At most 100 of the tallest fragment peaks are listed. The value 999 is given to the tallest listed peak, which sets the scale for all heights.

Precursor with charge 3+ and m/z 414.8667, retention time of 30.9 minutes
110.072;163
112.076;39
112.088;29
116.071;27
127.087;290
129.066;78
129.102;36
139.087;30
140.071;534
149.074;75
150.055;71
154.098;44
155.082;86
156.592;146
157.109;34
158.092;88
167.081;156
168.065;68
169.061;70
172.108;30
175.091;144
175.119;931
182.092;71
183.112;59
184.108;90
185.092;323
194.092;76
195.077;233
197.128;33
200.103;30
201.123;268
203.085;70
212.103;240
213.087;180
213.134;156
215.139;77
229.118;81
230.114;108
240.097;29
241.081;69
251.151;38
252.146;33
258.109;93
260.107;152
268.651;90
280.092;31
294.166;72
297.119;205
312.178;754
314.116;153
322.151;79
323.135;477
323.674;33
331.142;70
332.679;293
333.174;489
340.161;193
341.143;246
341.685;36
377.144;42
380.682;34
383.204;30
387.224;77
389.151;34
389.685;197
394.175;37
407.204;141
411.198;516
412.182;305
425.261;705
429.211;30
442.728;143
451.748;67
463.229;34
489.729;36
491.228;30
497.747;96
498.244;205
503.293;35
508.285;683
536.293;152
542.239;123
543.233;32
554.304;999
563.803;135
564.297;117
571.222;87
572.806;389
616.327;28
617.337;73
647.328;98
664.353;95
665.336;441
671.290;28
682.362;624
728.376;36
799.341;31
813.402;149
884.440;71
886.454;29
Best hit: QTQAMQELHR isolated at M+1, 0.85
Theoretical neutral mass: 1240.5983 Da | Intensity explained: 61% | Cleavages seen: 8 of 9 | Precursor neutral mass: 1241.578 Da (M+1 peak) | Stretches of unproven order: Q1-T2
Interpreted peaks: 110.072 -> Imm-H; 112.088 -> Imm-R-NH3; 156.592 -> y2^2+; 157.109 -> y1-H2O; 158.092 -> y1-NH3; 172.108 -> internal-QA-CO; 175.091 -> internal-AM-CO; 175.119 -> y1; 200.103 -> internal-QA; 203.085 -> internal-AM; 212.103 -> b2-H2O; 213.087 -> b2-NH3; 213.134 -> y3^2+; 230.114 -> b2; 240.097 -> internal-QE-H2O; 251.151 -> internal-LH; 258.109 -> internal-QE; 260.107 -> internal-MQ; 268.651 -> y4-H2O^2+; 294.166 -> y2-H2O; 312.178 -> y2; 331.142 -> internal-QAM; 332.679 -> y5-H2O^2+; 333.174 -> y5-NH3^2+; 340.161 -> b3-H2O; 341.143 -> b3-NH3; 341.685 -> y5^2+; 389.151 -> internal-MQE; 407.204 -> y6^2+; 411.198 -> b4-H2O; 412.182 -> b4-NH3; 425.261 -> y3; 429.211 -> b4; 442.728 -> y7^2+; 497.747 -> y8-H2O^2+; 498.244 -> y8-NH3^2+; 536.293 -> y4-H2O; 542.239 -> b5-H2O; 554.304 -> y4; 664.353 -> y5-H2O; 665.336 -> y5-NH3; 682.362 -> y5; 799.341 -> b7-H2O; 813.402 -> y6; 884.440 -> y7

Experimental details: The sample under study is from Homo sapiens. Protein digestion was performed with trypsin. Frag. method: HCD.